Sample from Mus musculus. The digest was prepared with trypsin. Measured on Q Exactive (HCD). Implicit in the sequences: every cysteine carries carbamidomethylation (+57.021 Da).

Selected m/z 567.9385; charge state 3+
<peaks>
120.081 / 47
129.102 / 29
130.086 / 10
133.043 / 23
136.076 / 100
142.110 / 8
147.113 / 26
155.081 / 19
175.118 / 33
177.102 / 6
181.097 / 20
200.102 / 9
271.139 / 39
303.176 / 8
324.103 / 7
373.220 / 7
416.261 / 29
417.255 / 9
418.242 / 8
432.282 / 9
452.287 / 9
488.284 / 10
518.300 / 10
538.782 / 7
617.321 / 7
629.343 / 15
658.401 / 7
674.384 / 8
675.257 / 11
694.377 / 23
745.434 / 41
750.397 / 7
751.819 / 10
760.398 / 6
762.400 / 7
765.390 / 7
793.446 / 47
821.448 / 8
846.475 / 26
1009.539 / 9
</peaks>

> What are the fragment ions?
y1	175.118
y2	303.176
y3	416.261
y4	658.401
y5	745.434
y5 2+	373.220
y6	846.475
y7	1009.539
b2	200.102
b6-H2O	675.257
imm(F)	120.081
imm(C(cam))	133.043
imm(Y)	136.076

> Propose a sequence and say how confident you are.
QACGFEYTSK[+114.0429]LQR
Match confidence: confident

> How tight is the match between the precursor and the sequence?
Compared with the calculated m/z (567.9386), the error amounts to -0.2 ppm.

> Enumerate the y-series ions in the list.
y1, y2, y3, y4, y5, y6 and y7.

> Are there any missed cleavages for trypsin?
None.

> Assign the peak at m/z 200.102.
The peak at m/z 200.102 is the ion b2, which here means the first 2 residues (QA), charge 1+.